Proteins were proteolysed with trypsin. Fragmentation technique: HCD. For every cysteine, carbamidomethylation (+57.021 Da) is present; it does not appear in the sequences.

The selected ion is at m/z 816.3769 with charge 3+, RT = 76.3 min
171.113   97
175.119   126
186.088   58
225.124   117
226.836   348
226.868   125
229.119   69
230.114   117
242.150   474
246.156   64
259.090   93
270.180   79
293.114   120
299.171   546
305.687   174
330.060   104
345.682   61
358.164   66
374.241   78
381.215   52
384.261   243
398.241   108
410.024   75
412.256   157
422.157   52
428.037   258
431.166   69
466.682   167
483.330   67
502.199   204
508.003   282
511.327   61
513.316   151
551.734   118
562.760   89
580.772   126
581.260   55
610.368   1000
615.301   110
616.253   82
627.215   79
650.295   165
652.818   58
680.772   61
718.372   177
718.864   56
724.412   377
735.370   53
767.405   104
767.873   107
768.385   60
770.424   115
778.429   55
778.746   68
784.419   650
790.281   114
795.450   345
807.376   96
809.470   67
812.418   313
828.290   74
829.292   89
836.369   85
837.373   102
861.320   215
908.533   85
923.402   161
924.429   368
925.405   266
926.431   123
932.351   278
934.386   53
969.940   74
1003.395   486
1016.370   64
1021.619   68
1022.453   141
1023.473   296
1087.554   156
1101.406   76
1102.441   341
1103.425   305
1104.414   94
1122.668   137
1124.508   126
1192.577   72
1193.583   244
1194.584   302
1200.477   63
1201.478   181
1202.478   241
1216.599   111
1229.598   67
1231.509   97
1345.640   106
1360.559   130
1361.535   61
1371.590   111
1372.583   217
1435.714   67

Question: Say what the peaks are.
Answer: 175.119 y1 | 246.156 y2 | 513.316 y5 | 610.368 y6 | 305.687 y6(2+) | 724.412 y7 | 795.450 y8 | 1087.554 y10 | 1216.599 y11 | 1345.640 y12 | 627.215 b5 | 790.281 b6 | 861.320 b7 | 431.166 b7(2+) | 932.351 b8 | 466.682 b8(2+) | 1003.395 b9 | 502.199 b9(2+) | 551.734 b10(2+) | 1231.509 b11 | 616.253 b11(2+) | 1360.559 b12 | 680.772 b12(2+) | 778.429 y8-NH3 | 422.157 b7-H2O(2+) | 242.150 internal AAV | 358.164 internal VEE

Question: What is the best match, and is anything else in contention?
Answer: CHEEAYAAAVEEYEANPPAVAR, good

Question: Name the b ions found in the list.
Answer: b5, b6, b7, b8, b9, b10, b11 and b12.

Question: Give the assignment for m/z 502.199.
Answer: The ion b9(2+) gives the peak at m/z 502.199; it corresponds to the first 9 residues (CHEEAYAAA), charge 2+.